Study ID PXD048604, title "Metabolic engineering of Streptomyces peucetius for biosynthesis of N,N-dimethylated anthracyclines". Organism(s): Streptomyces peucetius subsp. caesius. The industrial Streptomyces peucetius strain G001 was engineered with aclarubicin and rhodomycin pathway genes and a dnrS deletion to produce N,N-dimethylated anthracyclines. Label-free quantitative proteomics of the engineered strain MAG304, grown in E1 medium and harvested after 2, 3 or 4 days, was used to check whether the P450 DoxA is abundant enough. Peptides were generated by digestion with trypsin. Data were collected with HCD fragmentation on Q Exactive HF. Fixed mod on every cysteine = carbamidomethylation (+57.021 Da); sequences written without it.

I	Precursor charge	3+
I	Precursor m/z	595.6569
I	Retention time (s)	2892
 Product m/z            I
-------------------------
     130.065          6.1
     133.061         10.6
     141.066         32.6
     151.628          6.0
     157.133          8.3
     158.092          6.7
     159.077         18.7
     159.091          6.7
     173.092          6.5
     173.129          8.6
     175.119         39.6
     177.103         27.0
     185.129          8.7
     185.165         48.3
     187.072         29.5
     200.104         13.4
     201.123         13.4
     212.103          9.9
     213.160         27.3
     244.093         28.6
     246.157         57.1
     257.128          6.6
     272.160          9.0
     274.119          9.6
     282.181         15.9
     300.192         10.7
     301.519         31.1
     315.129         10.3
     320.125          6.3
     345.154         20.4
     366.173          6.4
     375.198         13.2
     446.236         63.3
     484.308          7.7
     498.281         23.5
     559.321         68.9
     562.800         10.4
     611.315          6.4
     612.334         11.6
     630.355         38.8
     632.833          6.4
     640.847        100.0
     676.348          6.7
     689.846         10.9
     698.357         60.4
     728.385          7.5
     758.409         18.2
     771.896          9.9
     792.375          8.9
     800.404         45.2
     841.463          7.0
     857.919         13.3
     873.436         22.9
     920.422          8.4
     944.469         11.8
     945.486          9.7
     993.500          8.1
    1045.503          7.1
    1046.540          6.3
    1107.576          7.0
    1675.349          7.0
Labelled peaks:
y1 +R	175.119
y2 +A	246.157
y3 +E	375.198
y4 +A	446.236
y5 +I	559.321
y6 +A	630.355
y7 +Q	758.409
y8 +D	873.436
y9 +A	944.469
b2 +VL	213.160
b3 +S	300.192
b5 +LA	484.308
b8 +QQT	841.463
y1-NH3	158.092
y6-H2O	612.334
b3-H2O	282.181
a2	185.165
internal LA-CO	157.133
internal AD-CO	159.077
internal TA	173.092
internal LS-CO	173.129
internal LA	185.129
internal AD	187.072
internal AQ	200.104
internal LS	201.123
internal DQ	244.093
internal SLA	272.160
internal ADQ	315.129
Peptide matches: {"VLSLAQQTADQAIAEAR": "secure"}
Formula: C75H129N23O27; Precursor mass error: +3.4 ppm; Share of listed intensity explained: 53%; Bond coverage: 12 of 16; Protein match: Cell wall synthesis protein Wag31 (OGH68_09060, A0ABY6I4E7); Position in protein: 187-203; Taxon: Streptomyces peucetius